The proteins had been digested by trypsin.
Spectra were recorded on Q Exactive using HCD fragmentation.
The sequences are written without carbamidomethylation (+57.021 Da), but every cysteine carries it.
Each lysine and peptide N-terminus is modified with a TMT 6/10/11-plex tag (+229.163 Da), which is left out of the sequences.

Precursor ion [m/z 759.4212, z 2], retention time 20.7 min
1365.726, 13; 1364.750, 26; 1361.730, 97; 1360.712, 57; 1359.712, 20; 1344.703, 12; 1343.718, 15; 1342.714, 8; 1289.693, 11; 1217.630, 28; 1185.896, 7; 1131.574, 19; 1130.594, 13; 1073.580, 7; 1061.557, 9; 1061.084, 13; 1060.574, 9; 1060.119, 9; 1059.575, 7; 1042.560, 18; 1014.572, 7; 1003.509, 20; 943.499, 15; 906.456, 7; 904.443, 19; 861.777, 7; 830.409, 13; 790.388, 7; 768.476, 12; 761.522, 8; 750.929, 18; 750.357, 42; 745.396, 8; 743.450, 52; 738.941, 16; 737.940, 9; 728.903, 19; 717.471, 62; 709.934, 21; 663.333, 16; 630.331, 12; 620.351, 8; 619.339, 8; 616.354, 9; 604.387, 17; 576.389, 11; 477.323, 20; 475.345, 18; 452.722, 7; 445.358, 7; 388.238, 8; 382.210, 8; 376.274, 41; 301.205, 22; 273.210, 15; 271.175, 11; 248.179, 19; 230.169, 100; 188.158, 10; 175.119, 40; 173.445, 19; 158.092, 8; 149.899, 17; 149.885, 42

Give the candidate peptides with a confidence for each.
ASGSMSPGVQVLR
Confidence in the match: 99%

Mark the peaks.
y_1-NH3 158.092 | y_1 175.119 | whole tag 230.169 | y_2-NH3 271.175 | a_1 273.210 | b_1 301.205 | int PGVQ 382.210 | b_2 388.238 | b_5 663.333 | b_6 750.357 | y_7 768.476 | b_8 904.443 | b_9 1003.509 | y_10 1073.580 | y_11 1130.594 | b_10 1131.574 | y_12 1217.630 | b_12 1343.718